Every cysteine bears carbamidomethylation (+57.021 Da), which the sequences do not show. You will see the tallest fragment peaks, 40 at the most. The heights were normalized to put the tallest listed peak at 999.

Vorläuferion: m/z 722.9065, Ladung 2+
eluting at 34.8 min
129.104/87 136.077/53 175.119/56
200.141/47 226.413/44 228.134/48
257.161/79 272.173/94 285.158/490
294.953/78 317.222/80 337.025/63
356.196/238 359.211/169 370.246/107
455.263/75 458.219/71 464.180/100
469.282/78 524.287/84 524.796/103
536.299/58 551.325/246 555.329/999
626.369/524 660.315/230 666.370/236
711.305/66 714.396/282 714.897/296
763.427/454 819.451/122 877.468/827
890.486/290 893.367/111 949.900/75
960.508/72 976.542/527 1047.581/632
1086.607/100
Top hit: IGNIAVNHAPVSPR (99%)
Modifications: none | Formula: C63H105N21O18 | Calculated mass: 1443.7946 Da | Mass error: +2.6 ppm | Explained intensity: 82% | From protein: Arrestin domain-containing protein 1 (ARRDC1, Q8N5I2) | Location: 281-294 | Species: Homo sapiens | Neutral mass: 1443.798 Da | Order not fixed by the main ion series: G2-N3, P10-V11
Peak assignments: 175.119: y1; 200.141: internal NI-CO; 228.134: internal NI; 257.161: a3; 272.173: y2; 285.158: b3; 356.196: internal GNIA; 359.211: y3; 469.282: b5; 524.287: y10++; 551.325: b6-NH3; 555.329: y5; 626.369: y6; 666.370: y13++; 714.396: precursor-NH3++; 714.897: precursor-NH3++ iso1; 763.427: y7; 819.451: b8; 877.468: y8; 890.486: b9; 976.542: y9; 1047.581: y10; 1086.607: b11

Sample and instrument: In terms of species, the sample is from Homo sapiens. Peptide fragmentation: HCD.